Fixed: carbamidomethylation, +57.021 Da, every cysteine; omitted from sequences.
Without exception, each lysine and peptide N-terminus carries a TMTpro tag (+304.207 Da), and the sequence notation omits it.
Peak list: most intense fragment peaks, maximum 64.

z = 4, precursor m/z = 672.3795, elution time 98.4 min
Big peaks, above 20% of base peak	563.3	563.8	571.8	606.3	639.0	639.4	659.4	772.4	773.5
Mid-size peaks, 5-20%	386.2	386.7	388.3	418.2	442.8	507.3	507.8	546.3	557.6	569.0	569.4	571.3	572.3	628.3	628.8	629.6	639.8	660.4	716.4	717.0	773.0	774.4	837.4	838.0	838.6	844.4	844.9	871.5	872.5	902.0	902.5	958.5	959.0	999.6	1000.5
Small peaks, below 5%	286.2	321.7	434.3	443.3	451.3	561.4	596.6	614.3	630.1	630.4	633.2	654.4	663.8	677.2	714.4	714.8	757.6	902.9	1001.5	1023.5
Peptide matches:
* EHAELEELKQVLLQNER	confident
Modifications: only the fixed ones | Calculated monoisotopic mass: 2685.4947 Da | Precursor error: -2.1 ppm | Intensity explained: 57% | Protein match: Inositol 1,4,5-triphosphate receptor associated 2 (IRAG2, Q12912) | Residues: 328-344 | Measured neutral mass: 2685.489 Da | Residues the ladder does not order: A3-E4, N15-R17
Ions assigned:
- 386.2: b4++
- 418.2: y3
- 434.3: b1
- 442.8: b5++
- 507.3: b6++
- 546.3: y4
- 563.8: b9+++
- 571.3: b2
- 571.8: b7++
- 606.3: b10+++
- 614.3: a3
- 628.3: b8++
- 639.0: b11+++
- 659.4: y5
- 716.4: y9++
- 772.4: y6
- 773.0: y10++
- 871.5: y7
- 872.5: y7 iso1
- 902.0: y12++
- 999.6: y8
- 1000.5: y8 iso1

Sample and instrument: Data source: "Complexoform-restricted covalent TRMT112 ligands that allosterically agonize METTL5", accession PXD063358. Sample organism: Homo sapiens. Recorded for this sample: strain: Ramos; material: cells; extract: streptavidin enrichment of probe-labelled proteins (protein-directed ABPP); method: TMT multiplex, MS3, Orbitrap; multiplexed conditions: DMSO or competitors FWG-1A, FWG-1B, FWG-2A, FWG-2B (50 µM, 3 h) followed by alkyne probes FWG-3A, FWG-3B, FWG-4A, FWG-4B (10 µM, 1 h); fraction: 07. Proteins were proteolysed with trypsin. Ion dissociation was performed by CID. Fragment masses are of low resolution, good to about 0.5 m/z.